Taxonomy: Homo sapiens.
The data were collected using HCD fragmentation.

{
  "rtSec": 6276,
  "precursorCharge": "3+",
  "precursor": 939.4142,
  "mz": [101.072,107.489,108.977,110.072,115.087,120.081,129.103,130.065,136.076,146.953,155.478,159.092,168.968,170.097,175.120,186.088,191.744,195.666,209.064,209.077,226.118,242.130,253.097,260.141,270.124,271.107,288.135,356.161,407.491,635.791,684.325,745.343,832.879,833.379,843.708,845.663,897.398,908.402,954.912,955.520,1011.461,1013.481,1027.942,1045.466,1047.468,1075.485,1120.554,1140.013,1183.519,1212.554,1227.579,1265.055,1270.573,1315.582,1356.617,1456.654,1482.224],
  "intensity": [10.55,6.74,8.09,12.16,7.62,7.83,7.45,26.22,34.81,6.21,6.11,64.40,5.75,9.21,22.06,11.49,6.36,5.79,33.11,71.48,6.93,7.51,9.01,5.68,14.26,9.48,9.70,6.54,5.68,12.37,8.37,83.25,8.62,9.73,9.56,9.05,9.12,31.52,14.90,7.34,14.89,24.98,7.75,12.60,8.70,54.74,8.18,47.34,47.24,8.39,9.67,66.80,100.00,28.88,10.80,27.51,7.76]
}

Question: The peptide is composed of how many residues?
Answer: Its length is 24 residues.

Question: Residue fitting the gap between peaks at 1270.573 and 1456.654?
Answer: It works out to 186.081, which fits tryptophan (W) (residue mass 186.079).

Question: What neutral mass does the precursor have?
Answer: In daltons, 2815.221, from (m/z − 1.00728) × 3.

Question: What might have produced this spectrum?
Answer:
  WTYSEGALDEAHWPQHYPAC(cam)GGQR	almost certain

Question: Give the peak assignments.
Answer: {"1270.573": "y11", "745.343": "y7", "1265.055": "y22++", "159.092": "immonium W", "1075.485": "y19++", "1140.013": "y20++", "1183.519": "y21++", "136.076": "immonium Y", "1315.582": "y23++", "1456.654": "y12", "175.120": "y1", "954.912": "b16++", "1011.461": "y17++", "270.124": "b2-H2O", "1045.466": "y9", "635.791": "y11++", "110.072": "immonium H", "186.088": "internal-GQ", "101.072": "immonium Q", "833.379": "y14++ 13C", "288.135": "b2", "843.708": "y22+++", "897.398": "y15++", "832.879": "y14++", "1027.942": "b17-NH3++", "226.118": "internal-PQ", "260.141": "a2"}